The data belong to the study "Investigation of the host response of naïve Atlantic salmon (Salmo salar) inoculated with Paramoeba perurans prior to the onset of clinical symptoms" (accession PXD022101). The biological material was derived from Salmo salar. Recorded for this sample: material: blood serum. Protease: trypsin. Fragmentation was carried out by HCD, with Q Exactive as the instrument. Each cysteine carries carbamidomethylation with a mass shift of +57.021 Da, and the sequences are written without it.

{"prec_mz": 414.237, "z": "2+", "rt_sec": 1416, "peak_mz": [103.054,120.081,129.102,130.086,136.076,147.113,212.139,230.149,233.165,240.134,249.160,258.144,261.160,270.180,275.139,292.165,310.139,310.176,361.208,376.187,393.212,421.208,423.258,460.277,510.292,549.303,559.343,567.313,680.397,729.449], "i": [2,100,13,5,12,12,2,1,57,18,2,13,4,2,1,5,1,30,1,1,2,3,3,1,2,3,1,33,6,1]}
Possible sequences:
1) FIGSIYK 99%
Modifications: none | Monoisotopic mass: 826.4589 Da | Cleavages seen: 6 of 6 | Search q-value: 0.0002 | From protein: ferroxidase (cp, A0A1S3KL83) | Protein positions: 828-834 | Protein's organism: Salmo salar | Observed mass: 826.459 Da | Residues the ladder does not order: none
Peak annotations: [(120.081, "immonium F"), (233.165, "a2"), (567.313, "y5"), (310.176, "y2"), (240.134, "IGS-H2O internal"), (129.102, "y1-H2O"), (258.144, "IGS internal"), (147.113, "y1"), (136.076, "immonium Y"), (680.397, "y6"), (130.086, "y1-NH3"), (292.165, "y2-H2O"), (261.160, "b2"), (549.303, "y5-H2O"), (423.258, "y3"), (421.208, "GSIY internal"), (510.292, "y4")]
Likely interfering peptide: VGLVVVDK, charge 2, m/z 414.76; its peaks: b3 270.180, y3 361.208, y4 460.277, y5 559.343, y7 729.449